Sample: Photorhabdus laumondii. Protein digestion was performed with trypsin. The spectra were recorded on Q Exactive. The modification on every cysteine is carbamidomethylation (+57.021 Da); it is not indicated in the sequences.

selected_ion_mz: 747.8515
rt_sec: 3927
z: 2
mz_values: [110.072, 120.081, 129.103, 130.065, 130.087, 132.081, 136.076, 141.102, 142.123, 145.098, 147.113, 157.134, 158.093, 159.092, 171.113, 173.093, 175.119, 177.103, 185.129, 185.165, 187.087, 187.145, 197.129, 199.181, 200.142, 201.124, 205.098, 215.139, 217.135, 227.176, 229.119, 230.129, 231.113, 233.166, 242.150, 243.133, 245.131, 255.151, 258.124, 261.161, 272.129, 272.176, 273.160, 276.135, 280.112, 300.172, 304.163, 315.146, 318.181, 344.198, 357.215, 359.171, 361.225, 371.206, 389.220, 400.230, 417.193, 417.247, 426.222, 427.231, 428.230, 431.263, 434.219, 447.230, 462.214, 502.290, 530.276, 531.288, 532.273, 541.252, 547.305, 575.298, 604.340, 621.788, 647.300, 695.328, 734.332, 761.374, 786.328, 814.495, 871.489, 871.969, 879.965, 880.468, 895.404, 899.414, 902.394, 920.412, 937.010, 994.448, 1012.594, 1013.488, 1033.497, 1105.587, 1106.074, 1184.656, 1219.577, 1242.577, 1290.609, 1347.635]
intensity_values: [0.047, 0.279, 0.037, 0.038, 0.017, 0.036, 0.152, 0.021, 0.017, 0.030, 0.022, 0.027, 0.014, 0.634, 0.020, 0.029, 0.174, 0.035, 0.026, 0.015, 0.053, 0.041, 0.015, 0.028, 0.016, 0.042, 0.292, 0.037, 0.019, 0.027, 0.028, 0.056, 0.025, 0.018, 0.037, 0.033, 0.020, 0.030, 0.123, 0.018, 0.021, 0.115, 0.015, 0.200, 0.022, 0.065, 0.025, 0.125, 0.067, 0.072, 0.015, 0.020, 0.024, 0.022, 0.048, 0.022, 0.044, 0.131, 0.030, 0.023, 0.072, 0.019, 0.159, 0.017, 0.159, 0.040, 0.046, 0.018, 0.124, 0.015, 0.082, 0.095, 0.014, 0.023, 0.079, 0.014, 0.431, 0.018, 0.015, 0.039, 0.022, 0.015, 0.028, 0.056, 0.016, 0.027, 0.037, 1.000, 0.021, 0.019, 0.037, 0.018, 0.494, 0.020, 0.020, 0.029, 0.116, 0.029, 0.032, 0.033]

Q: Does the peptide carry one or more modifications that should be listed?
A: No, none.

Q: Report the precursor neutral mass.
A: 1493.688 Da = 2 × (m/z − 1.00728).

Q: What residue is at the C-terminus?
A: That is arginine (R).

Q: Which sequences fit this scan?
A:
1) FGAWLWSDDLER (secure, 99%)

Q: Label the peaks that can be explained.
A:
  175.119 y1 +R
  304.163 y2 +E
  417.247 y3 +L
  532.273 y4 +D
  647.300 y5 +D
  734.332 y6 +S
  920.412 y7 +W
  1033.497 y8 +L
  1219.577 y9 +W
  1290.609 y10 +A
  1347.635 y11 +G
  205.098 b2 +FG
  276.135 b3 +A
  462.214 b4 +W
  575.298 b5 +L
  761.374 b6 +W
  158.093 y1-NH3
  902.394 y7-H2O
  187.087 b2-H2O
  258.124 b3-H2O
  177.103 a2
  434.219 a4
  547.305 a5
  201.124 internal DL-CO
  215.139 internal LE-CO
  229.119 internal DL
  243.133 internal LE
  272.176 internal WL-CO
  300.172 internal WL
  315.146 internal GAW
  371.206 internal AWL
  428.230 internal GAWL
  120.081 Imm-F
  159.092 Imm-W

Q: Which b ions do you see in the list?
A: b2, b3, b4, b5 and b6.

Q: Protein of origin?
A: Formamidopyrimidine-DNA glycosylase (mutM, Q7MY36), residues 111 to 122.

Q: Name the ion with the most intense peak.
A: For m/z 920.412, the assignment is y7: the last 7 residues (WSDDLER), charge 1+.